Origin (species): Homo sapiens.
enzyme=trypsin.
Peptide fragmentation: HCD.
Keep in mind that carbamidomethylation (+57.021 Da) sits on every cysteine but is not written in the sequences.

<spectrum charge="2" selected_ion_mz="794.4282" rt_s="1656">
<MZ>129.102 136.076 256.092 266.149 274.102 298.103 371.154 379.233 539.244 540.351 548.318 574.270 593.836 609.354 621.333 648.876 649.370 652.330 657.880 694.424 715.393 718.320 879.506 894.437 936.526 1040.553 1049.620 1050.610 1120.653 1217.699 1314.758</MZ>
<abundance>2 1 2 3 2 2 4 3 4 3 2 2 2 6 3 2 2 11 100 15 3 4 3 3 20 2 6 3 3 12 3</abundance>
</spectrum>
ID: ASDPPAIGGQPGPPAKK, firm, 99%
Modified residues: none | Formula: C70H114N20O22 | Error: +0.1 ppm | Intensity explained: 91% | Cleavages seen: 9 of 16 | Taxon: Homo sapiens | Observed mass: 1586.842 Da
Labelled peaks:
y1-H2O: 129.102
b3-H2O: 256.092
int. PPA: 266.149
b3: 274.102
b4: 371.154
int. PPAI: 379.233
b6: 539.244
y5: 540.351
int. PGPPAK: 548.318
y13++: 609.354
y14-NH3++: 649.370
b7: 652.330
y14++: 657.880
y7: 694.424
y15++: 715.393
y9: 879.506
b10: 894.437
y10: 936.526
y11: 1049.620
y12: 1120.653
y13: 1217.699
y14: 1314.758